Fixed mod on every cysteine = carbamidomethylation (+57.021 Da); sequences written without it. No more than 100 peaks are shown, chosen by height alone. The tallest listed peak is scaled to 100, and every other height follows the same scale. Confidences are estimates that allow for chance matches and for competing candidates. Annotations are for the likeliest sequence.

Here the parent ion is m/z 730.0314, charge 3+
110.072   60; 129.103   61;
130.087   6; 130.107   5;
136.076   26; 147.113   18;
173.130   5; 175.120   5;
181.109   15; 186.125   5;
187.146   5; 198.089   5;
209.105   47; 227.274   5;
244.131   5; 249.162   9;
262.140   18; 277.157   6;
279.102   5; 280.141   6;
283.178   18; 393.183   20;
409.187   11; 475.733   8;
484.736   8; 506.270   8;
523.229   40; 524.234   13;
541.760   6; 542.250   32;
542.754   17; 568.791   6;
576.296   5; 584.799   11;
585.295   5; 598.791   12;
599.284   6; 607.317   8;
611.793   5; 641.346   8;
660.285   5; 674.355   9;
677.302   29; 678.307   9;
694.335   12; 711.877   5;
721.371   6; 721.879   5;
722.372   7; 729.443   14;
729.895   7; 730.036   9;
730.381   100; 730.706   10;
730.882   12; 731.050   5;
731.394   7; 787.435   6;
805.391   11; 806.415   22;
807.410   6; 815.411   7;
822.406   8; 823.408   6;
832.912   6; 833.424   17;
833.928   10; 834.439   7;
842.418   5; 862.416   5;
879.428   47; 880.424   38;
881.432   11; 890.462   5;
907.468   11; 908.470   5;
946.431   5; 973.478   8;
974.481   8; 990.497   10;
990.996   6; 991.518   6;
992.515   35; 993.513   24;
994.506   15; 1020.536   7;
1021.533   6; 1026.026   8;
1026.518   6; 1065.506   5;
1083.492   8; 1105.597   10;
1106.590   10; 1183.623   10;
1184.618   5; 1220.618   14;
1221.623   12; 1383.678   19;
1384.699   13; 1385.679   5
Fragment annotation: 147.113 = y1; 262.140 = y2; 393.183 = y3; 506.270 = y4; 607.317 = y5; 822.406 = y7; 879.428 = y8; 992.515 = y9; 1105.597 = y10; 1220.618 = y11; 1383.678 = y12; 833.424 = y15++; 890.462 = y16++; 990.497 = y18++; 1026.026 = y19++; 209.105 = b2; 280.141 = b3; 409.187 = b4; 523.229 = b5; 677.302 = b7; 805.391 = b8; 484.736 = b9++; 1083.492 = b10; 542.250 = b10++; 598.791 = b11++; 129.103 = y1-H2O; 130.087 = y1-NH3; 244.131 = y2-H2O; 862.416 = y8-NH3; 660.285 = b7-NH3; 475.733 = b9-H2O++; 832.912 = b16-H2O++; 181.109 = a2; 730.036 = precursor+++; 186.125 = internal-GK; 283.178 = internal-PGK; 674.355 = internal-PGKYN(+0.98)I; 110.072 = imm. H; 136.076 = imm. Y; 130.107 = y1-H2O isotope; 524.234 = b5 isotope; 542.754 = b10++ isotope; 678.307 = b7 isotope; 823.408 = y7 isotope; 833.928 = y15++ isotope; 880.424 = y8 isotope; 881.432 = y8 2nd isotope; 990.996 = y18++ isotope; 993.513 = y9 isotope; 1221.623 = y11 isotope
Rank 1: HAAENPGKYN(+0.98)ILGTNTIMDK (confident, 99%)
PTMs: deamidation on N10 | Monoisotopic mass: 2187.0630 Da | Mass error: +4.3 ppm | Species: Homo sapiens | Neutral mass: 2187.072 Da

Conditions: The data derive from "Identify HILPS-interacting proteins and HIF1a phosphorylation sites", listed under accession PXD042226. Origin (species): Homo sapiens. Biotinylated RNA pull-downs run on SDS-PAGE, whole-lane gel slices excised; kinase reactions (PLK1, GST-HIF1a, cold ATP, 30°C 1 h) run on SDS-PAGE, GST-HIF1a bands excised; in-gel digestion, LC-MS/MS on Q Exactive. The sample: material: RNA pull-down eluate; treatment: bait: biotinylated sense HILPS RNA. The sample was digested using trypsin. How were the spectra acquired? On Q Exactive, using HCD.